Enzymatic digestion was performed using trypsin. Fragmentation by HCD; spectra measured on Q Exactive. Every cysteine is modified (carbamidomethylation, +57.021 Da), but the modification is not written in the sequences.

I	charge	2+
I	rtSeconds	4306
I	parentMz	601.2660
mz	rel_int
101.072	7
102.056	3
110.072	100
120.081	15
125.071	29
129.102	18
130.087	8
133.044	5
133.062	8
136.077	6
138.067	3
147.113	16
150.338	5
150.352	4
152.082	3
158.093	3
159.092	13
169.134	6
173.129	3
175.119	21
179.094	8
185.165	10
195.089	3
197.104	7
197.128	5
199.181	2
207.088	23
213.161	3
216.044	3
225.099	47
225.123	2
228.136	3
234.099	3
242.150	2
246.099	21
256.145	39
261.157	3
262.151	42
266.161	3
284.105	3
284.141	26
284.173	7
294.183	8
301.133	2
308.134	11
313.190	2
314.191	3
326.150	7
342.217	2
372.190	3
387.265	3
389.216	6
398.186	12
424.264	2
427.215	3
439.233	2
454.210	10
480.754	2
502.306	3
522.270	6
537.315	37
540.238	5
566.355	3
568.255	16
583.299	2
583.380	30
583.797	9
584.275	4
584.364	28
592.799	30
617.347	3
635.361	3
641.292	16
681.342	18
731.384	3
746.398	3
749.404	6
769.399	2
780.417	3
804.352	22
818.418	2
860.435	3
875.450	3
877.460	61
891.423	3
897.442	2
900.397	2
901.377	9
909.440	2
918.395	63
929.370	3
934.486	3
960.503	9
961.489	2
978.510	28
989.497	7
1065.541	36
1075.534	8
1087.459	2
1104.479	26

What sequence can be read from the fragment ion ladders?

Precursor at m/z 601.2660 and 2+, hence neutral mass 1200.517 Da.

y ladder as read from the C-terminus, with water plus a proton (19.018) as the base:
y1 175.119: +156.101 = R
y2 262.151: +87.032 = S
y4 540.238: +278.087 = possibly D + Y, or M + M(+15.99) (order not shown)
y5 641.292: +101.054 = T
y6 804.352: +163.060 = Y
y7 918.395: +114.043 = N
y8 1104.479: +186.084 = W
Interval from the last y ion to the full peptide (MH+): 97.05 = P

From the N-terminus, the b series, with one proton (1.007) as its origin:
b2 284.141: +283.134 = possibly P + W (order not shown)
b3 398.186: +114.045 = N

These singly charged ions give only part of the sequence: PWNYT<278.087>SR.

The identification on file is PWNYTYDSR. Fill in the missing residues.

YD weighs 278.090, for the gap of 278.087.
The peptide's calculated mass is 1200.520 Da.

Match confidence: 99%
Assignments: [(136.077, "imm. Y"), (158.093, "y1-NH3"), (159.092, "imm. W"), (175.119, "y1"), (256.145, "a2"), (262.151, "y2"), (284.141, "b2"), (398.186, "b3"), (540.238, "y4"), (641.292, "y5"), (804.352, "y6"), (900.397, "y7-H2O"), (901.377, "y7-NH3"), (918.395, "y7"), (1087.459, "y8-NH3"), (1104.479, "y8")]